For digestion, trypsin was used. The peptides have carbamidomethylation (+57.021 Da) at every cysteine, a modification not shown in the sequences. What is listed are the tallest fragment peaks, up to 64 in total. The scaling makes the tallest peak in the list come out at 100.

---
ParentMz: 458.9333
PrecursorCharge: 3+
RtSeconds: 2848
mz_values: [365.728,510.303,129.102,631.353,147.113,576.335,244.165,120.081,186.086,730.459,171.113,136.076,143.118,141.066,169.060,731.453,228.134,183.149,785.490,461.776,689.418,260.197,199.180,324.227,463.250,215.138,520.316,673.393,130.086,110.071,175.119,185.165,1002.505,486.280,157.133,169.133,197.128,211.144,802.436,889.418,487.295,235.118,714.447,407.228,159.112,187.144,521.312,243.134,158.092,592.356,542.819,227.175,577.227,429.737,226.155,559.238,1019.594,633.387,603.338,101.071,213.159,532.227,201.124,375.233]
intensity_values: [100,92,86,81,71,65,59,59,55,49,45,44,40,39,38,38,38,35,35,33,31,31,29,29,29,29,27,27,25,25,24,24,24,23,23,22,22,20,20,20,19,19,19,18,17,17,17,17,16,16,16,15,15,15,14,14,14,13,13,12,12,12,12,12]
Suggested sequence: LGANPHANGGLLLK, near certain
PTMs: none | Elemental formula: C61H103N19O17 | Theoretical neutral mass: 1373.7779 Da | Precursor error: +0.1 ppm | Share of listed intensity explained: 35% | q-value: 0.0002 | Stretches of unproven order: A3-N4, N8-G10
Fragment annotation: y1+ (147.113), y2+ (260.197), y3++ (187.144), y7+ (714.447), y8+ (785.490), y9++ (461.776), y10+ (1019.594), y10++ (510.303), y13++ (631.353), b2+ (171.113), b10+ (889.418), b11+ (1002.505), y1-H2O+ (129.102), y1-NH3+ (130.086), a2+ (143.118), internal GGL (228.134), imm(H) (110.071)